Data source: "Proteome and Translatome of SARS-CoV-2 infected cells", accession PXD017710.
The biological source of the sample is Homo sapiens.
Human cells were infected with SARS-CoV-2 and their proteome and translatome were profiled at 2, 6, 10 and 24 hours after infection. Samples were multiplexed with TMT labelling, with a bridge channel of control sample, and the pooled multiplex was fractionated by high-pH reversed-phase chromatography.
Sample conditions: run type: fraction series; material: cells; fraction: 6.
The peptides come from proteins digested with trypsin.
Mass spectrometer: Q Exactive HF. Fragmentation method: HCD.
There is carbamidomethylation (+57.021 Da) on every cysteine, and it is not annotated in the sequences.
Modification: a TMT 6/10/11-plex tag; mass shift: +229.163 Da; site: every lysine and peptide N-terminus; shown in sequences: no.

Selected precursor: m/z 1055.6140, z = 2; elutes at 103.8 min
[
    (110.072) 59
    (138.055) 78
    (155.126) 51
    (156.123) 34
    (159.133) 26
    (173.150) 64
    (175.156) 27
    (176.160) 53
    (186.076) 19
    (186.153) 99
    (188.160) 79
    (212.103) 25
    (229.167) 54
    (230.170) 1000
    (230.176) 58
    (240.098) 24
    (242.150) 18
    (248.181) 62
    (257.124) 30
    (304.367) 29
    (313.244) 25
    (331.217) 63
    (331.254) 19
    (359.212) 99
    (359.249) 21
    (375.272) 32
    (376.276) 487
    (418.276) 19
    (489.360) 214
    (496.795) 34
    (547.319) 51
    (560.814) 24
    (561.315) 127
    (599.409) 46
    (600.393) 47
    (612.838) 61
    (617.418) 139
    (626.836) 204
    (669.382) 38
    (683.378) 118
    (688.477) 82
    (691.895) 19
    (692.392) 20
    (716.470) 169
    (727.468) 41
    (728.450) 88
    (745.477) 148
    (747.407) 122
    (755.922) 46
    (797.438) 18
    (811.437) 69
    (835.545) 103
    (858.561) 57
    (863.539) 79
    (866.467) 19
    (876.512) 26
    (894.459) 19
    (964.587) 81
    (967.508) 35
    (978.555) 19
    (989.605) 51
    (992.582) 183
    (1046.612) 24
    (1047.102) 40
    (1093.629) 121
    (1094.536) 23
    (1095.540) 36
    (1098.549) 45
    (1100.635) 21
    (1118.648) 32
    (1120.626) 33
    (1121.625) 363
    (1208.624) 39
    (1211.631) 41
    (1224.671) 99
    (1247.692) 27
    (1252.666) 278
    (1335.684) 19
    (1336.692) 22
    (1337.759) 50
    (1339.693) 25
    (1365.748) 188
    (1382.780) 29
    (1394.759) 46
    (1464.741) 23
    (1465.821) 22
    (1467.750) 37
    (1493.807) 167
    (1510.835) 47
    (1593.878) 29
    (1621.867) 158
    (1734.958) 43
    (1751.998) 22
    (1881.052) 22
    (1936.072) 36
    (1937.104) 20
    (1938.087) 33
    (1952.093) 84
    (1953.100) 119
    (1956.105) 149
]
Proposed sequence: EKFEEMIQQIK (confidence 99%)
Mods: only the fixed ones; Elemental formula: C87[13C]12H163N18[15N]3O26S; Error: +1.0 ppm; Intensity explained: 72%; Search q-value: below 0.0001; Protein: T-complex protein 1 subunit epsilon (CCT5, P48643); Residues: 283-293; Observed mass: 2109.213 Da
Identified fragments:
- cleaved tag, 230.170
- int. IQ, 242.150
- int. QQ, 257.124
- a(1), 331.217
- b(1), 359.212
- y(1)-NH3, 359.249
- y(1), 376.276
- y(2), 489.360
- b(5)^2+, 561.315
- y(3)-H2O, 599.409
- y(3)-NH3, 600.393
- y(3), 617.418
- b(6)^2+, 626.836
- b(7)^2+, 683.378
- a(2), 688.477
- b(2), 716.470
- y(4)-H2O, 727.468
- y(4)-NH3, 728.450
- y(4), 745.477
- b(8)^2+, 747.407
- b(9)^2+, 811.437
- a(3), 835.545
- y(5), 858.561
- b(3), 863.539
- y(10)^2+, 876.512
- a(4), 964.587
- y(6), 989.605
- b(4), 992.582
- p-H2O^2+, 1046.612
- p-NH3^2+, 1047.102
- a(5), 1093.629
- y(7)-H2O, 1100.635
- y(7), 1118.648
- b(5), 1121.625
- a(6), 1224.671
- y(8), 1247.692
- b(6), 1252.666
- a(7), 1337.759
- b(7), 1365.748
- y(9), 1394.759
- a(8), 1465.821
- b(8), 1493.807
- a(9), 1593.878
- b(9), 1621.867
- b(10), 1734.958
- y(10), 1751.998